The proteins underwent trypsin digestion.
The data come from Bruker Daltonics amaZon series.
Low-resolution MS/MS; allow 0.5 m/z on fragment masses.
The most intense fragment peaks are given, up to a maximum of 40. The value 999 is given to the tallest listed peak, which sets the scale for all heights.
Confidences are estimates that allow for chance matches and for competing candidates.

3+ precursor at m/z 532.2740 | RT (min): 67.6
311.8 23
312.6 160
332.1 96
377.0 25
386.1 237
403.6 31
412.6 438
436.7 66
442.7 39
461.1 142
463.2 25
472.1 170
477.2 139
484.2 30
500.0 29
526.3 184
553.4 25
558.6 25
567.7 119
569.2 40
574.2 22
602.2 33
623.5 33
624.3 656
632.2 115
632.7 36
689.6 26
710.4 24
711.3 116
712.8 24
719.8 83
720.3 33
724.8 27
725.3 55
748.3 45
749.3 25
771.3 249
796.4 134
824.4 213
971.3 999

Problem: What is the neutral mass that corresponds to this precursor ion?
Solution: (m/z − 1.00728) × 3 = 1593.800 Da.

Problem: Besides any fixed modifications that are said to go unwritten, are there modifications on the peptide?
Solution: No reportable modification.

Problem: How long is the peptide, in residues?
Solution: Residue count: 15.

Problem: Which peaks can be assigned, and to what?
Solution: 312.6 (y6 2+), 332.1 (y4), 386.1 (y7 2+), 412.6 (b8 2+), 442.7 (y8 2+), 461.1 (y5), 463.2 (b5-H2O), 477.2 (b9-H2O 2+), 526.3 (precursor-H2O 3+), 567.7 (b10 2+), 624.3 (y6), 632.2 (b11 2+), 711.3 (b7), 719.8 (y13 2+), 724.8 (b14 2+), 748.3 (y14 2+), 771.3 (y7), 824.4 (b8), 971.3 (b9)

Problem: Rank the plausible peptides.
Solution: VGARPDDLFYEGGAK
Posterior probability: 0.99

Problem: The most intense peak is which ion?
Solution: That peak, m/z 971.3, is b9: the first 9 residues (VGARPDDLF), charge 1+.

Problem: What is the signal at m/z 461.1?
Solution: It is y5 at m/z 461.1: the last 5 residues (EGGAK), charge 1+.